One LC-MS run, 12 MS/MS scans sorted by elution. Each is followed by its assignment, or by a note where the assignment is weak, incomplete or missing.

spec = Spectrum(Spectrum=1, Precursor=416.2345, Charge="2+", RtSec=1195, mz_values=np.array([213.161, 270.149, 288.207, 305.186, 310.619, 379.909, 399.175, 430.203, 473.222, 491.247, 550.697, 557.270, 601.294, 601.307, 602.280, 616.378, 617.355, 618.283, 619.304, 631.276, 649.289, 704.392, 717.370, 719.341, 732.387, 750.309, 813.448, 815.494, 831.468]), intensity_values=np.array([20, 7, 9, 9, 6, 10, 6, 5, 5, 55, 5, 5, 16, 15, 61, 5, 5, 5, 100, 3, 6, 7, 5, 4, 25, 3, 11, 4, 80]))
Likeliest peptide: VLQGETGK
Conf.: 0.85
Could also be: another sequence or form - 0.15
Calculated monoisotopic mass: 830.4498 Da; Neutral mass: 830.454 Da
Peak identities: b2 213.161 | y3 305.186 | y5 491.247 | y6-H2O 601.294 | y6-NH3 602.280 | y6 619.304 | y7 732.387

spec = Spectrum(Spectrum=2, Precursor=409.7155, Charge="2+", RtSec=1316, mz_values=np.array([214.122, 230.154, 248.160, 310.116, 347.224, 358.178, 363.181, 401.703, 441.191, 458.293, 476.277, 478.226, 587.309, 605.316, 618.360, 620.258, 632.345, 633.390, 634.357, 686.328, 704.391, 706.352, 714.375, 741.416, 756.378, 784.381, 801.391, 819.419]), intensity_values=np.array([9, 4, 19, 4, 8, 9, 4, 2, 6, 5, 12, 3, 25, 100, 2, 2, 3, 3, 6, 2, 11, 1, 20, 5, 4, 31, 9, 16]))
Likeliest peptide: NVEEVTK
Conf.: 0.90
Calculated monoisotopic mass: 817.4181 Da; Neutral mass: 817.416 Da
Peak identities: b2 214.122 | y2-H2O 230.154 | y2 248.160 | y3 347.224 | y4 476.277 | y5-H2O 587.309 | y5 605.316 | y6 704.391

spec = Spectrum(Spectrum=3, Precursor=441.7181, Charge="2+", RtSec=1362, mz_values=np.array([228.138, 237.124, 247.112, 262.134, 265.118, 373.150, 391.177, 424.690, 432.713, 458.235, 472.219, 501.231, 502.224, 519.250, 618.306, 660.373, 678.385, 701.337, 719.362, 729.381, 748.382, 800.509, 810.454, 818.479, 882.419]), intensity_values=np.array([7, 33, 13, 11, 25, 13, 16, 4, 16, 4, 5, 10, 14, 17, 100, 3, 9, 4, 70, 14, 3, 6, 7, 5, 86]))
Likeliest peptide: YTVQEDK
Conf.: 0.85
Could also be: another sequence or form - 0.15
Calculated monoisotopic mass: 881.4131 Da; Neutral mass: 881.422 Da
Peak identities: a2 237.124 | b2-H2O 247.112 | b2 265.118 | y3 391.177 | precursor-H2O²⁺ 432.713 | y4-H2O 501.231 | y4-NH3 502.224 | y4 519.250 | y5 618.306 | y6-H2O 701.337 | y6 719.362 | precursor 882.419

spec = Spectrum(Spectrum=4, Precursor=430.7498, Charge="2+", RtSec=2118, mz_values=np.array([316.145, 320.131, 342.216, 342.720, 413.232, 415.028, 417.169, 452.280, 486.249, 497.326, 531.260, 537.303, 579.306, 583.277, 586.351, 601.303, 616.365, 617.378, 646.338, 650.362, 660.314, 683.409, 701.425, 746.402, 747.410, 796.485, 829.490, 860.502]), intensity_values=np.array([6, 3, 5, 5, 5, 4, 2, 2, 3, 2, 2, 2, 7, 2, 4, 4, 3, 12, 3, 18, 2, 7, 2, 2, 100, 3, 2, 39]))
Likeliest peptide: no reliable match
Neutral mass: 859.485 Da

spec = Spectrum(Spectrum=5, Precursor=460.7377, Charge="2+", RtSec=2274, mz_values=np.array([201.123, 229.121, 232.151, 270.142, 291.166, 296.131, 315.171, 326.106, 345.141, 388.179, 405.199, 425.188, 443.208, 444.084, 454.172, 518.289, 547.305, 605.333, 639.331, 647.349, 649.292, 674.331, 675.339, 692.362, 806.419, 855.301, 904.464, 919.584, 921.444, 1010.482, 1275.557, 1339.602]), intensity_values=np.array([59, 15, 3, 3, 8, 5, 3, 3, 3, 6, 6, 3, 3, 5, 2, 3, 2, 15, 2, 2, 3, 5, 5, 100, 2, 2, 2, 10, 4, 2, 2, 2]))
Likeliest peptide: DISSLNSGK
Conf.: 0.75
Could also be: another sequence or form - 0.25
Neutral mass: 919.461 Da
Peak identities: a2 201.123 | b2 229.121 | y3 291.166 | internal SLN 315.171 | y4-NH3 388.179 | y5 518.289 | y6 605.333 | y7-NH3 675.339 | y7 692.362

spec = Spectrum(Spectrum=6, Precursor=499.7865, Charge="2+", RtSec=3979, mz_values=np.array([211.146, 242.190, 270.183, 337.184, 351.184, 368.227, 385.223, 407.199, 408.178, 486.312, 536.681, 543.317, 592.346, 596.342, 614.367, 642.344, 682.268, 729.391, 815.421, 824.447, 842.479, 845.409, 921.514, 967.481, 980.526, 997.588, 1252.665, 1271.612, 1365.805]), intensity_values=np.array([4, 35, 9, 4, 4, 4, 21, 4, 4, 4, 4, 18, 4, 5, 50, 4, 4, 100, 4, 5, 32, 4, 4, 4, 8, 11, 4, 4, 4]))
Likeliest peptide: unassigned
Neutral mass: 997.558 Da

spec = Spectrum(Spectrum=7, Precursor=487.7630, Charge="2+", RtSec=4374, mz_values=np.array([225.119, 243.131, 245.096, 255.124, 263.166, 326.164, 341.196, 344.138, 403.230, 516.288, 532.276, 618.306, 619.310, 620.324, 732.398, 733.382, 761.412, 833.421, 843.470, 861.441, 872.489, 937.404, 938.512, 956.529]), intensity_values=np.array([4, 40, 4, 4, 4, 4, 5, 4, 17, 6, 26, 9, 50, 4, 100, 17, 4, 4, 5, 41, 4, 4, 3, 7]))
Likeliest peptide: unassigned
Neutral mass: 973.511 Da

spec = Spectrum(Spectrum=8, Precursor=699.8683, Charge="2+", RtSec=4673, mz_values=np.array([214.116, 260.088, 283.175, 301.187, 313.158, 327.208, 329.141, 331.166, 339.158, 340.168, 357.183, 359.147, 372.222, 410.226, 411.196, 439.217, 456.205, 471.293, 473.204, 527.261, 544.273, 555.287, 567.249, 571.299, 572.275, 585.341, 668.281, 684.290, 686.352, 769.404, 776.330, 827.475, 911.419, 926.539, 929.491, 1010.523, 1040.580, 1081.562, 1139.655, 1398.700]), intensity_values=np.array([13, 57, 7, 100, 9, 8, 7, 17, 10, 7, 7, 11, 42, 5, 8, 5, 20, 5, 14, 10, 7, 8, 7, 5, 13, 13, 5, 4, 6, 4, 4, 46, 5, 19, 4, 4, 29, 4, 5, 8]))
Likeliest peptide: no confident match
Neutral mass: 1397.722 Da

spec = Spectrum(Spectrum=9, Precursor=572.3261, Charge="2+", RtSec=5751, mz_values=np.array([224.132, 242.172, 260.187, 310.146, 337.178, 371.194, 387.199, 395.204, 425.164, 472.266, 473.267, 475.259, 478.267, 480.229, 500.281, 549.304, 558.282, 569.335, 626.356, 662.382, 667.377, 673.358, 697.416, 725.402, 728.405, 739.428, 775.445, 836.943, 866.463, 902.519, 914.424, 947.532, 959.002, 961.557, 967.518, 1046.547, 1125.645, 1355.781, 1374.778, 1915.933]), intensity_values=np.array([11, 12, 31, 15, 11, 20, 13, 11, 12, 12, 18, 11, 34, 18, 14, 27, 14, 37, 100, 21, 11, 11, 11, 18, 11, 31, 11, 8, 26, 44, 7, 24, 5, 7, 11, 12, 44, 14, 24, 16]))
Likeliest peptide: not identified
Neutral mass: 1142.638 Da

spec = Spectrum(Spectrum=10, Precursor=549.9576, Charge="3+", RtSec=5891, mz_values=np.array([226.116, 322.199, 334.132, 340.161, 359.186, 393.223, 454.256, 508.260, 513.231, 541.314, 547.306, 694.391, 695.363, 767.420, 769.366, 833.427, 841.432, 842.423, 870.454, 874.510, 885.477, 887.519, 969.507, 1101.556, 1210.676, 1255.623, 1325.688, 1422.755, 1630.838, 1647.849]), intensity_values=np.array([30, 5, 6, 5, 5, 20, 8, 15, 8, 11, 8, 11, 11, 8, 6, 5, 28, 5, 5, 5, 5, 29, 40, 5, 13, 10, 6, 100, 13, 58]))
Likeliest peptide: none found
Neutral mass: 1646.851 Da

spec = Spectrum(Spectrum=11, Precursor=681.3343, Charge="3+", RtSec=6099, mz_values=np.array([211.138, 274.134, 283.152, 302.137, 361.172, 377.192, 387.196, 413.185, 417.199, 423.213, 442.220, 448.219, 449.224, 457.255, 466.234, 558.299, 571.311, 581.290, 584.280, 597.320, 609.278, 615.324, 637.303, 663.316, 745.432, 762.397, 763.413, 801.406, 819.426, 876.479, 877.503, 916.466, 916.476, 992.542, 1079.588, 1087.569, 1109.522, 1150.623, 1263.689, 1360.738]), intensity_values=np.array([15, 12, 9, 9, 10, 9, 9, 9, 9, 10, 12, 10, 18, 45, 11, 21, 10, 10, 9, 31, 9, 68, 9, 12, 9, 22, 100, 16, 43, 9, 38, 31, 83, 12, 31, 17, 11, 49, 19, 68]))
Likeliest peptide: YSQFTAGSLGNPGFGTPANR
Conf.: 0.90
Calculated monoisotopic mass: 2040.9654 Da; Protein match: Nuclear pore complex protein Nup155 (nup155.L, Q7ZWL0); Residues: 718-737; Neutral mass: 2040.981 Da
Peak identities: internal QFTA 448.219 | y4 457.255 | y5 558.299 | y6-H2O 597.320 | b5-H2O 609.278 | y6 615.324 | y7 762.397 | y8-H2O 801.406 | y8 819.426 | y9 916.466

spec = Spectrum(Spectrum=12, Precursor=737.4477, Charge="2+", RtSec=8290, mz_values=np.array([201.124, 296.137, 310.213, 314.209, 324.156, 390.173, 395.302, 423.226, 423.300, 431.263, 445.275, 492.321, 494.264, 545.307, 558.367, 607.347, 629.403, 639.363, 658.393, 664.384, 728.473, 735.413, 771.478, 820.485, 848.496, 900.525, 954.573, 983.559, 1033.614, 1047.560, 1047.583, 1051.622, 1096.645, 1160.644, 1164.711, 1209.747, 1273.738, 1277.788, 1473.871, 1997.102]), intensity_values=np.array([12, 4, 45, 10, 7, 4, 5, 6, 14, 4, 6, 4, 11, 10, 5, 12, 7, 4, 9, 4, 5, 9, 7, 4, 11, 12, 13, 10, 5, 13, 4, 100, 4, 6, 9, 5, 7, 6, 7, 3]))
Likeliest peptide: no peptide assigned
Neutral mass: 1472.881 Da

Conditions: Organism(s): Xenopus laevis. The sample: material: chromatin immunoprecipitate from sperm nuclei replicated in egg extract; extract: formaldehyde cross-linked chromatin immunoprecipitation, in-gel tryptic digest. Proteins were cut into peptides with trypsin. The spectra were recorded on TripleTOF 4600.